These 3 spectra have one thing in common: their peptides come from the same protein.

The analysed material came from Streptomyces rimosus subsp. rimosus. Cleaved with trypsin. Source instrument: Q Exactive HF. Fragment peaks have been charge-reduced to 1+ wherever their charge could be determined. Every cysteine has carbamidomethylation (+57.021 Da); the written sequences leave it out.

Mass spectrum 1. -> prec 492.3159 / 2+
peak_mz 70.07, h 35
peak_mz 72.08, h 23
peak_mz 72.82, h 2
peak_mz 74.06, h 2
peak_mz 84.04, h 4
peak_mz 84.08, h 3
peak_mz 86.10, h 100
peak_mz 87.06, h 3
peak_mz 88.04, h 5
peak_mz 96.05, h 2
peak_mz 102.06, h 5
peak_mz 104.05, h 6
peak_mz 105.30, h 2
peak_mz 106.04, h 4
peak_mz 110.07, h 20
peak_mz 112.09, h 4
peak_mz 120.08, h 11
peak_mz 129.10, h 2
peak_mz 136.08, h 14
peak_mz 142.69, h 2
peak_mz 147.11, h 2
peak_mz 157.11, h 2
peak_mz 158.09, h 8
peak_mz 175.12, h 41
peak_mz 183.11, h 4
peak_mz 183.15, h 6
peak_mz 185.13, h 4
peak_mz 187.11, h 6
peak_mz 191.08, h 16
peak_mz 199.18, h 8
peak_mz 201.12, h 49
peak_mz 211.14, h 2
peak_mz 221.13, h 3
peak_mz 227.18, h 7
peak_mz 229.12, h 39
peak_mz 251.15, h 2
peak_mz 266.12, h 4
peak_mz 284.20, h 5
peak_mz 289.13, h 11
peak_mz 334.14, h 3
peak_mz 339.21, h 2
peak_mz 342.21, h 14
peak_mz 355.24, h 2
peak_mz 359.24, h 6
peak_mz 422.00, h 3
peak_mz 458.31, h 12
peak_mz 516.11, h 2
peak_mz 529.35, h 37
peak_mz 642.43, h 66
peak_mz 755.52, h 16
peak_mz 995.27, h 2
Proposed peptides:
#1 DLILAVIAR [secure, 99%]
Marked peaks:
mz,ion
72.08,imm V
86.10,imm L/I
88.04,a1
112.09,imm R-NH3
157.11,y1-H2O
158.09,y1-NH3
175.12,y1
185.13,int. LA
199.18,int. LI-CO
201.12,a2
227.18,int. LI
229.12,b2
284.20,int. LAV
342.21,b3
355.24,int. AVIA
359.24,y3
458.31,y4
529.35,y5
642.43,y6
755.52,y7

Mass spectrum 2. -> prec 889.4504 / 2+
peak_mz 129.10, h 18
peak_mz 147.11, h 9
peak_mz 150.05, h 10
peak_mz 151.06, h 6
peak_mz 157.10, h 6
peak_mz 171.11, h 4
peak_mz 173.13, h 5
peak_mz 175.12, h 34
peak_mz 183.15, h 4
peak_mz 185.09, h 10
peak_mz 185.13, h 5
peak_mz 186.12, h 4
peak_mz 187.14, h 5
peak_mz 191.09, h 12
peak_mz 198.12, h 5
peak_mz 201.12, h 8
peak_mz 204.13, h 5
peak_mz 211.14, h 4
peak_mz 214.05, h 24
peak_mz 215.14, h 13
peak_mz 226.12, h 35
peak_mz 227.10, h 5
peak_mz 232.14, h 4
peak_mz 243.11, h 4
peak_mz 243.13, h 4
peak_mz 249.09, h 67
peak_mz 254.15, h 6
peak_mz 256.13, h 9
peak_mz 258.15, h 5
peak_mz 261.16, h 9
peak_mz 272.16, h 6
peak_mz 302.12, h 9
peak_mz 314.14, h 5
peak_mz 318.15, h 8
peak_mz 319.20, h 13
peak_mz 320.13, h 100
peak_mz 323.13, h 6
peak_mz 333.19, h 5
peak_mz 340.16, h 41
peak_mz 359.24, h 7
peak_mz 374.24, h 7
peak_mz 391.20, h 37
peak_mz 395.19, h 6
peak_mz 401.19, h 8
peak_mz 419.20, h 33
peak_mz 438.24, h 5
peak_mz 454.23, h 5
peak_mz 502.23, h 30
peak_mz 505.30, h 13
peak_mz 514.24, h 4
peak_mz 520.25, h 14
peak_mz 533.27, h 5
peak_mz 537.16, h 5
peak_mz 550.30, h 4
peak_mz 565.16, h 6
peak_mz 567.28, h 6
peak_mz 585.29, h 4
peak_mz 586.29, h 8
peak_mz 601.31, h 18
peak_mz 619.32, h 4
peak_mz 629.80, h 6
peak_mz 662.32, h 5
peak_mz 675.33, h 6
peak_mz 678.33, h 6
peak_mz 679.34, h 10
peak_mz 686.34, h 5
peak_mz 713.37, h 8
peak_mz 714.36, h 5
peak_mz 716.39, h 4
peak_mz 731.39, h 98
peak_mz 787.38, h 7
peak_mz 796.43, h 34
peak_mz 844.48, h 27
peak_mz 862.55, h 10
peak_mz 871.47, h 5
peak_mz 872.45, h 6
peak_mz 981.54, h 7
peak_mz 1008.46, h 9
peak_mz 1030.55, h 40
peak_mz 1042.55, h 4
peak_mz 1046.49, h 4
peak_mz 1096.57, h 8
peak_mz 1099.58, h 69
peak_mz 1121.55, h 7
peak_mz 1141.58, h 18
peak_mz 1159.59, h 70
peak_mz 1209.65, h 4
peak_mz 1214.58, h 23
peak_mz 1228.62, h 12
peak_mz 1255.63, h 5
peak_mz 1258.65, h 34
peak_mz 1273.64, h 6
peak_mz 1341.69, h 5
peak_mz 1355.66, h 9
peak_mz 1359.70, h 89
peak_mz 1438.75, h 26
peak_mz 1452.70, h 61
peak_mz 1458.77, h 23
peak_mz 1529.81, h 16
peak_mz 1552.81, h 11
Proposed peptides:
#1 TM[Oxidation]AVTVEGELPESVTAK [secure, 99%]
Marked peaks:
mz,ion
129.10,y1-H2O
147.11,y1
171.11,int. AV
183.15,int. LP-CO
185.09,b2-CH4SO
201.12,y2-NH3
211.14,int. LP
215.14,int. EL-CO
227.10,int. PE
243.13,int. EL
249.09,b2
254.15,int. AVT-H2O
256.13,b3-CH4SO
272.16,int. AVT
302.12,b3-H2O
314.14,int. PES
318.15,int. M[Oxidation]AV
319.20,y3
320.13,b3
391.20,a4
401.19,b4-H2O
419.20,b4
502.23,b5-H2O
505.30,y5
520.25,b5
585.29,int. PESVTA
601.31,b6-H2O
619.32,b6
714.36,y7-NH3
731.39,y7
844.48,y8
1030.55,y10
1141.58,y11-H2O
1159.59,y11
1258.65,y12
1341.69,y13-H2O
1359.70,y13
1458.77,y14
1529.81,y15

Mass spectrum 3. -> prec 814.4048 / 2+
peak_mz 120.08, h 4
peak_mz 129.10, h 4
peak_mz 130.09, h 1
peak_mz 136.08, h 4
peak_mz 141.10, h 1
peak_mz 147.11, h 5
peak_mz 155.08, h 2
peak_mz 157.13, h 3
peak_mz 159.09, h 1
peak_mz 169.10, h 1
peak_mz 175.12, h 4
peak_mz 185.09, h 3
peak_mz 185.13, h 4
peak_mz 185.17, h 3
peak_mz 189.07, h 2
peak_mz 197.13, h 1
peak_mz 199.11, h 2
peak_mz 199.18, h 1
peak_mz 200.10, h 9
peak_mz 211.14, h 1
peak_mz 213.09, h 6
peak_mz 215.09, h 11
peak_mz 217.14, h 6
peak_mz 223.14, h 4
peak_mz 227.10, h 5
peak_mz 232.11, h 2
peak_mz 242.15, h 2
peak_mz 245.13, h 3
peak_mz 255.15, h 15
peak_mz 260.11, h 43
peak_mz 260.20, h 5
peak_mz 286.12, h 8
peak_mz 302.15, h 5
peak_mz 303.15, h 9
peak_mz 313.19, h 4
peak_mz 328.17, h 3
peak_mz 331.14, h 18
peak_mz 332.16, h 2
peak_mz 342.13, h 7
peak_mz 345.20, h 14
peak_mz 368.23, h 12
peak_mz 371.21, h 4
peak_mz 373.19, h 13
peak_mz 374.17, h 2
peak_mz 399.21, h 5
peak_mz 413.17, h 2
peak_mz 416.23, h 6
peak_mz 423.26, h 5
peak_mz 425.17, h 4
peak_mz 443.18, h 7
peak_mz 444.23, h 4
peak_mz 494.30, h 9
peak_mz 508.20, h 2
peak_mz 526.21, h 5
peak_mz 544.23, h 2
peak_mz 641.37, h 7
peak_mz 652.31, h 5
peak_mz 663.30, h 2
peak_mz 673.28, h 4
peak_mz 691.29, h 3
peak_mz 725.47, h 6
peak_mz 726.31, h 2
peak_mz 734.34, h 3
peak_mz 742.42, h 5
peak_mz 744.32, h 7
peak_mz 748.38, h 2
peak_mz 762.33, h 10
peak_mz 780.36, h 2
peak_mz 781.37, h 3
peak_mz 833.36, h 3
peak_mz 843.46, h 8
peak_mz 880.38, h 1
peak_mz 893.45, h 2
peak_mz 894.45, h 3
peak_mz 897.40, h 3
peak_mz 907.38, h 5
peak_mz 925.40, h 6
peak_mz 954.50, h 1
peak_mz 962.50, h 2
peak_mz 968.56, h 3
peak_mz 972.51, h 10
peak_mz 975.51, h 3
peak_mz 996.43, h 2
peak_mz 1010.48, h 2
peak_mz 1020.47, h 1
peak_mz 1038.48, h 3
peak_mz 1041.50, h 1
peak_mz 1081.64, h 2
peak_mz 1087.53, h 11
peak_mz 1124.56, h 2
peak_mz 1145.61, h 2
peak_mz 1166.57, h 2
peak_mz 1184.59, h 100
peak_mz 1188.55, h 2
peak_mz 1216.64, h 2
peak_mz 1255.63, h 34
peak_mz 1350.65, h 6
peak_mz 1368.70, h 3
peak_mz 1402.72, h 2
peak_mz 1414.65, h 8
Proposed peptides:
#1 AGMIAPDETTFAYLK [secure, 99%]
Marked peaks:
mz,ion
120.08,imm F
129.10,y1-H2O
130.09,y1-NH3
136.08,imm Y
141.10,int. AP-CO
147.11,y1
157.13,int. IA-CO
169.10,int. AP
185.09,int. PD-CO
185.13,int. IA
189.07,int. GM
213.09,int. PD
217.14,int. MI-CO
232.11,a3
245.13,int. MI
260.11,b3
260.20,y2
302.15,int. GMI
342.13,int. PDE
345.20,a4
373.19,b4
413.17,int. APDE
416.23,a5
423.26,y3
443.18,int. PDET
444.23,b5
494.30,y4
544.23,int. PDETT
641.37,y5
691.29,int. PDETTF
742.42,y6
843.46,y7
954.50,y8-H2O
972.51,y8
1087.53,y9
1166.57,y10-H2O
1184.59,y10
1255.63,y11
1368.70,y12

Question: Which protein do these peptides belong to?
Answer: 3-isopropylmalate dehydratase large subunit (leuC2, A0ABY3YYR6).

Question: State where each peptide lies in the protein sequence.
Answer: TMAVTVEGELPESVTAK (165-181), DLILAVIAR (182-190), AGMIAPDETTFAYLK (230-244).

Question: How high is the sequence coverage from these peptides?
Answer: Coverage = 41/476 residues = 9%.